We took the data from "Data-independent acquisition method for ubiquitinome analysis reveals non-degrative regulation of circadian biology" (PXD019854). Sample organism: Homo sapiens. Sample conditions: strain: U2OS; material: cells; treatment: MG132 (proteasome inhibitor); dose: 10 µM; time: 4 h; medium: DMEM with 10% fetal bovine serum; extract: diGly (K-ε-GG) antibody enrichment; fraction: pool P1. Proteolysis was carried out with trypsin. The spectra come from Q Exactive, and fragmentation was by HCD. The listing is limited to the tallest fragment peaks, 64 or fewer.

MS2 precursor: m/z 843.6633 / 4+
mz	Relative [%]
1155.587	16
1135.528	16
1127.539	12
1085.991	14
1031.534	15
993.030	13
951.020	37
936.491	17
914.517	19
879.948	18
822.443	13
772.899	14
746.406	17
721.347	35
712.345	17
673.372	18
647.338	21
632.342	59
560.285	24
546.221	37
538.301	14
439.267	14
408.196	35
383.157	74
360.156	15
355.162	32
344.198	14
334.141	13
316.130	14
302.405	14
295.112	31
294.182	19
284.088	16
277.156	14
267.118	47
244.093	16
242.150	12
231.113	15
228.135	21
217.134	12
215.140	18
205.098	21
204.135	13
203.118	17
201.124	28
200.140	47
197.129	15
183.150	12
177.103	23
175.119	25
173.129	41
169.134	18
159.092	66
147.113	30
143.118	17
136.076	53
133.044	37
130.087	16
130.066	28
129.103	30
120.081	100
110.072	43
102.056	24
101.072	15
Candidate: SLFGGVITNNVVSLDC[Carbamidomethyl]EHVSQTAEEFYTVR (confidence 0.60)
Measured neutral mass: 3370.624 Da
Fragment annotation:
Imm-Q: 101.072
Imm-E: 102.056
Imm-H: 110.072
Imm-F: 120.081
Imm-C(cam): 133.044
Imm-Y: 136.076
a2: 173.129
y1: 175.119
b2: 201.124
y4: 538.301
y18++: 1085.991
y19++: 1135.528